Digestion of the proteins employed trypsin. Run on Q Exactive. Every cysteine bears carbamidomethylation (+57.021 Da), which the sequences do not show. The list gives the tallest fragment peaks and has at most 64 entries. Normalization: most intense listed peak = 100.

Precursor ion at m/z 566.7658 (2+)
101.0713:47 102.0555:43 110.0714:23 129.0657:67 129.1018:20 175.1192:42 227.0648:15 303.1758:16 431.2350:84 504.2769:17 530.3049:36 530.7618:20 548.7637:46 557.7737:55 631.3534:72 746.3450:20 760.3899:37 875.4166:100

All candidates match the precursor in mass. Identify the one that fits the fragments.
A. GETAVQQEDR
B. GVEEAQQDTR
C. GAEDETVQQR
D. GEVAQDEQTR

Answer: C

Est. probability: 0.99
Matched peaks: 175.12 (y1 +R), 303.18 (y2 +Q), 431.24 (y3 +Q), 530.30 (y4 +V), 631.35 (y5 +T), 760.39 (y6 +E), 875.42 (y7 +D), 129.07 (b2 +GA), 101.07 (a2), 102.06 (imm E)